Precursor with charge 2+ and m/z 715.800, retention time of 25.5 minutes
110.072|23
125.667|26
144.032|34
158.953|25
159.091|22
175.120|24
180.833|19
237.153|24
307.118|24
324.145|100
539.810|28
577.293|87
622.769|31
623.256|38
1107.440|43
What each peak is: 175.12 = y1 +R | 577.29 = y4 +HQH | 1107.44 = y9 | 622.77 = y10++ +H | 324.15 = b2 +WH | 110.07 = immonium H | 159.09 = immonium W
Possible identities:
1) WHDQDGDHQHR 90%
Bond coverage: 4 of 10; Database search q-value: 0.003; Protein: UPF0225 protein PP_1119 (PP_1119, Q88NT5); Position in protein: 102-112; Stretches of unproven order: D3-D7, H8-H10

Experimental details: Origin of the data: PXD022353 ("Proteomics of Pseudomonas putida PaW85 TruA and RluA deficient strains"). The sample material stems from Pseudomonas putida KT2440. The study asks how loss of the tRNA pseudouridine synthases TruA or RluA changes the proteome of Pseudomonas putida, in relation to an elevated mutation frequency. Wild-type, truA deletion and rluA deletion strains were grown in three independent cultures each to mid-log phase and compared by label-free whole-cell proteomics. Conditions of this sample: strain: PaW85 (KT2440 isogenic); material: whole cells; genotype: wild type; medium: M9 glucose + casamino acids; time: mid-log phase. The proteins had been digested by trypsin. Data acquired on LTQ Orbitrap XL.